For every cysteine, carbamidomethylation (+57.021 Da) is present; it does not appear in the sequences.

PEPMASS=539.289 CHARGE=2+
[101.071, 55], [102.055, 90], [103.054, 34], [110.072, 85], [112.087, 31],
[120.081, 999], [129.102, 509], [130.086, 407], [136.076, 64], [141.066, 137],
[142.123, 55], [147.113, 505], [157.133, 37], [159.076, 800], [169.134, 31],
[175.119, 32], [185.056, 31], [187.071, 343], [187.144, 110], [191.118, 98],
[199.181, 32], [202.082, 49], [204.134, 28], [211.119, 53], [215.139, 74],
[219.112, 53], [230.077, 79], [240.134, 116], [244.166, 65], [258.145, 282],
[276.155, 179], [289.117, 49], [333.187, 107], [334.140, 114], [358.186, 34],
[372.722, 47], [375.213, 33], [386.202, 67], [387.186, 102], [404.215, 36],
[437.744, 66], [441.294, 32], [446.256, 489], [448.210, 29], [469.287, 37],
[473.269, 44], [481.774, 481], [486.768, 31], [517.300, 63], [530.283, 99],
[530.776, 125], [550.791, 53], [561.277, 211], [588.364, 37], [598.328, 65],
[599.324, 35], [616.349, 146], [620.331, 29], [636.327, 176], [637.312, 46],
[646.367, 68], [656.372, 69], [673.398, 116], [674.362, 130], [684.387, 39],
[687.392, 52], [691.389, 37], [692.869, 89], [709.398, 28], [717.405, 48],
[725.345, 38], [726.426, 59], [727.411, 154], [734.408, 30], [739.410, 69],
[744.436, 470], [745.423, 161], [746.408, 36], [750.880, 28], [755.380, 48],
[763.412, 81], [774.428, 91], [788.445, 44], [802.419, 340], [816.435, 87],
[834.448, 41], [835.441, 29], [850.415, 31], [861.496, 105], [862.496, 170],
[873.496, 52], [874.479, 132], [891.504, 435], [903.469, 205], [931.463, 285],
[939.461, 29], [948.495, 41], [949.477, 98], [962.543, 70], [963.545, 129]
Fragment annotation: {"101.071": "Imm-Q", "102.055": "Imm-E", "112.087": "Imm-R-NH3", "120.081": "Imm-F", "129.102": "y_1-H2O", "130.086": "y_1-NH3", "147.113": "y_1", "159.076": "a_2", "187.071": "b_2", "191.118": "int(AF-CO)", "219.112": "int(AF)", "258.145": "y_2-H2O", "276.155": "y_2", "334.140": "b_3", "372.722": "y_6^2+", "375.213": "int(FAR)", "386.202": "y_3-H2O", "387.186": "y_3-NH3", "404.215": "y_3", "437.744": "y_7-NH3^2+", "446.256": "y_7^2+", "469.287": "int(ARIQ)", "481.774": "y_8^2+", "517.300": "y_4", "530.283": "precursor-H2O^2+", "530.776": "precursor-NH3^2+", "561.277": "b_5", "646.367": "a_6", "656.372": "y_5-NH3", "673.398": "y_5", "674.362": "b_6", "726.426": "y_6-H2O", "727.411": "y_6-NH3", "744.436": "y_6", "774.428": "a_7", "802.419": "b_7", "873.496": "y_7-H2O", "874.479": "y_7-NH3", "891.504": "y_7", "903.469": "a_8", "931.463": "b_8", "962.543": "y_8"}
Candidates, best first:
- DAFARIQEK (99%)
Monoisotopic mass: 1076.5615 Da
Intensity explained: 71%
Protein: Glycogenin-2 (GYG2, O15488)
Protein's organism: Homo sapiens
Neutral mass: 1076.563 Da
Residues the ladder does not order: none

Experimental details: Species: Homo sapiens. The sample: method: Q Exactive, LC-MS/MS. The enzyme used for digestion was trypsin. Fragmented by HCD.